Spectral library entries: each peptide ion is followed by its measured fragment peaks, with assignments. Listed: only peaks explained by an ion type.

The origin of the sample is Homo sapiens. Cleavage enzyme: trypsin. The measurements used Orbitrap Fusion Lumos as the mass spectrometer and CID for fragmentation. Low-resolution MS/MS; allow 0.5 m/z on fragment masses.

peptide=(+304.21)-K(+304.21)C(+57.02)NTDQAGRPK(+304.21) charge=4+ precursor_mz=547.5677
480.99	100	y6^2
614.32	78	b5^2
725.91	7	y10^2
Probability correct: 0.98

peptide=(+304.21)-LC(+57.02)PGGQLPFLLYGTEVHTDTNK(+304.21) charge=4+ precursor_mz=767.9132
451.31	20	y1
565.29	7	y2
578.26	28	b2
579.34	12	b2 isotope
680.80	69	y15^3
703.37	41	y10^2
751.41	33	b11^2
784.92	19	y11^2
841.38	10	y12^2
917.47	18	b6
1020.52	100	y15^2
1030.61	31	b7
1031.55	21	b7 isotope
Probability correct: 0.99

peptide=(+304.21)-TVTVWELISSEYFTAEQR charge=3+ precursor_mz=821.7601
303.16	29	y2
432.26	64	y3
433.31	22	y3 isotope
503.22	56	y4
504.25	24	y4 isotope
623.98	88	b8^2
667.38	52	b9^2
705.36	33	b4
733.34	15	y6-H2O
751.34	41	y6
766.46	24	b11-H2O^2
857.42	69	b12^2
914.42	61	y7
930.93	53	b13^2
981.49	100	b14^2
1020.53	19	b6
1043.49	19	y8
1130.47	28	y9
1131.53	20	y9 isotope
1133.57	15	b7
1246.77	23	b8
1247.64	17	b8 isotope
Probability correct: 0.99

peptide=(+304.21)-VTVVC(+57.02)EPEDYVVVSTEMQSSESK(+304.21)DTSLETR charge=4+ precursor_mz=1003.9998
605.28	51	y5
703.35	31	b4
821.42	52	y7
886.52	31	y13^2
975.68	44	y23^3
992.52	44	b6
1067.48	36	y16^2
1110.60	81	y17^2
1160.54	100	y18^2
1209.43	33	y19^2
1259.55	25	y20^2
Probability correct: 0.99

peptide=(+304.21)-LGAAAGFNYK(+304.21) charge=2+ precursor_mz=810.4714
390.42	12	a1
418.34	47	b1
451.31	39	y1
475.39	15	b2
546.34	43	b3
614.50	39	y2
617.44	56	b4
618.26	13	b4 isotope
688.46	56	b5
728.52	42	y3
745.43	29	b6
801.93	39	precursor-H2O^2
875.42	18	y4
892.47	29	b7
932.58	100	y5
933.42	14	y5 isotope
1003.55	68	y6
1004.56	30	y6 isotope
1006.53	35	b8
1007.57	13	b8 isotope
1074.61	49	y7
1075.60	22	y7 isotope
1141.62	12	a9
1145.50	23	y8
1169.62	46	b9
1170.55	14	b9 isotope
1202.65	99	y9
1203.65	37	y9 isotope
Probability correct: 0.99